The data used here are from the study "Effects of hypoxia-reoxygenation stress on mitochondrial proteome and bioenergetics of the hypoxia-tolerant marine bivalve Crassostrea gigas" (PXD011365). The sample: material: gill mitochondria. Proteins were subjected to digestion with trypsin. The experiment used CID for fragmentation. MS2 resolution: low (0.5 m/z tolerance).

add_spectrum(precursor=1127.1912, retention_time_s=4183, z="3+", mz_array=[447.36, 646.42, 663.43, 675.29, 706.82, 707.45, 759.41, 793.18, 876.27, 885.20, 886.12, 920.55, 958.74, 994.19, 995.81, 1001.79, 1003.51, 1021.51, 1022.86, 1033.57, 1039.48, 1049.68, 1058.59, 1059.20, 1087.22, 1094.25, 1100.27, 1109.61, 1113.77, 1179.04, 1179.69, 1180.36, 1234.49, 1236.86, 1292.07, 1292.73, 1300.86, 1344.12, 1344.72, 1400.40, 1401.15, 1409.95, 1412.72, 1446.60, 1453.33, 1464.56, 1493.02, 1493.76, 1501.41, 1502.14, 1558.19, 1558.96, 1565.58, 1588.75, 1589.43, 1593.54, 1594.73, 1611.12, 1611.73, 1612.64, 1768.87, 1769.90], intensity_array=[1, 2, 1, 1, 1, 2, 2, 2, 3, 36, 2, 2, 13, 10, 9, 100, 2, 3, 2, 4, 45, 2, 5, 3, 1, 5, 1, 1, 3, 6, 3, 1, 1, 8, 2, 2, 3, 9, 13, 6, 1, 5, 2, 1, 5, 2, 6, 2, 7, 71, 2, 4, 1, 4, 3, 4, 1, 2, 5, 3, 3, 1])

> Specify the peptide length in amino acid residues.
Length: 32 residues.

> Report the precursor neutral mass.
3378.552 Da, which is the difference m/z − 1.00728 multiplied by 3.

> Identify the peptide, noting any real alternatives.
1. YTLPSMSQDIGAEAFPSGDYEVTGTVTDKDGK [99%]

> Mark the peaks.
885.20 = y17++, 958.74 = y18++, 994.19 = y19++, 995.81 = y29-H2O+++ or y29-NH3+++, 1001.79 = y29+++, 1021.51 = y10, 1039.48 = y30+++, 1049.68 = y20-H2O++, 1058.59 = y20++, 1094.25 = y21++, 1179.04 = y23++, 1236.86 = y24++, 1344.12 = y26++, 1412.72 = y13, 1453.33 = y28++, 1464.56 = b14, 1502.14 = y29++, 1558.19 = y30++, 1588.75 = b30++, 1611.73 = b15, 1612.64 = b15 M+1, 1768.87 = y17, 1769.90 = y17 M+1